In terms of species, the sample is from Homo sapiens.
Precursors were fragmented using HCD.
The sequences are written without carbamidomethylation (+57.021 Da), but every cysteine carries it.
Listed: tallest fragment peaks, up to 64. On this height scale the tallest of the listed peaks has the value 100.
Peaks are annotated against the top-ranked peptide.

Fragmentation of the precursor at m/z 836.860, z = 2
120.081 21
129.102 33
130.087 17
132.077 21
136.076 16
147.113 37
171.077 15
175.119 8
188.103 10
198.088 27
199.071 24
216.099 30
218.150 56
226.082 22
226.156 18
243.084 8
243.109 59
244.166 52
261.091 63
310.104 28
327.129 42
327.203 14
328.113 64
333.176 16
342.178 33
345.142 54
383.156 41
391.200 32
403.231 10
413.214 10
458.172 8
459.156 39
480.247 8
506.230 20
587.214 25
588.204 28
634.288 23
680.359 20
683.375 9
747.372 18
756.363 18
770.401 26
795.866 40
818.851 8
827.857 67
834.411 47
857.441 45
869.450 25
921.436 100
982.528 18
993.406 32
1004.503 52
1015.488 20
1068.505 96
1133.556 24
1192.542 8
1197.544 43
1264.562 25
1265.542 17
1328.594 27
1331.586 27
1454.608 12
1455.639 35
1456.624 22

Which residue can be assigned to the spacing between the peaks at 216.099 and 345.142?
The spacing of 129.043 matches glutamate (E), whose residue mass is 129.043.

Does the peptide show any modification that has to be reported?
Yes. To be listed: oxidation on M12.

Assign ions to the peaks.
y1 (147.113), y2 (244.166), y3 (391.200), y4 (506.230), y5 (634.288), y6 (747.372), y7 (834.411), y8 (921.436), y9 (1068.505), y10 (1197.544), y11 (1328.594), b2 (216.099), b3 (345.142), y1-H2O (129.102), y1-NH3 (130.087), y2-H2O (226.156), y3-CH4SO (327.203), y6-CH4SO (683.375), y7-CH4SO (770.401), y8-CH4SO (857.441), y9-CH4SO (1004.503), y10-CH4SO (1133.556), b2-H2O (198.088), b2-NH3 (199.071), b3-H2O (327.129), b3-NH3 (328.113), b4-H2O (458.172), b4-NH3 (459.156), b5-H2O (587.214), b5-NH3 (588.204), a2 (188.103), parent-H2O++ (827.857), internal EM (261.091), imm F (120.081)

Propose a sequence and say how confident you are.
#1 QSEMEFSSLQDM(+15.99)PK	90%

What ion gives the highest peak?
That's y8 at m/z 921.436, in other words the last 8 residues (SSLQDMPK), charge 1+.

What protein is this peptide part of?
Cell cycle and apoptosis regulator protein 2 (CCAR2, Q8N163), residues 680 to 693.

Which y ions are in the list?
y1, y2, y3, y4, y5, y6, y7, y8, y9, y10 and y11.